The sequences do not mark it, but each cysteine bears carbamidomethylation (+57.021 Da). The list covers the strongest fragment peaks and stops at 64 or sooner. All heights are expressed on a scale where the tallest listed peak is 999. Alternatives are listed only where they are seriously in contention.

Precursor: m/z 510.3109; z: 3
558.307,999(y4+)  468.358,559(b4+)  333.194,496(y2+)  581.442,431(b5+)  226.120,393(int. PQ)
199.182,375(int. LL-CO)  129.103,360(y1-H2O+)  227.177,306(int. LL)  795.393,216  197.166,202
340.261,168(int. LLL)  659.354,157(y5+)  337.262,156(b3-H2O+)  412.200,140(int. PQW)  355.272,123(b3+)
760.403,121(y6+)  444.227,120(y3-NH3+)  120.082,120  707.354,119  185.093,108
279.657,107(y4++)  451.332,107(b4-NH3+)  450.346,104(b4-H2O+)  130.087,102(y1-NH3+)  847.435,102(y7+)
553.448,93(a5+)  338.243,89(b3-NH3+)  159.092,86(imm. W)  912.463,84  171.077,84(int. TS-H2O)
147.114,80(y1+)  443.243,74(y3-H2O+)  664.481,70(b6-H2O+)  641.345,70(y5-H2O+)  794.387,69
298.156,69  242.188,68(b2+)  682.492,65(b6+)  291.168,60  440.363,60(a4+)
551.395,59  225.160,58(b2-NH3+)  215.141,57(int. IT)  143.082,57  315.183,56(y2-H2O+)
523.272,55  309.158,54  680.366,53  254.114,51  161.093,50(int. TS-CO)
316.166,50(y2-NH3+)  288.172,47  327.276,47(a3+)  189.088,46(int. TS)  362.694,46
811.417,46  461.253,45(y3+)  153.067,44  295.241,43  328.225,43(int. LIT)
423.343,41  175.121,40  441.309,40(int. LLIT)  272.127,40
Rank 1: KLLLITSTTPQWK - 0.99
Modified residues: none; Molecular formula: C72H121N17O19; Calculated mass: 1527.9025 Da; Precursor mass error: +5.5 ppm; Precursor neutral mass: 1527.911 Da

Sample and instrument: The sample originates from Homo sapiens. Frag. method: HCD.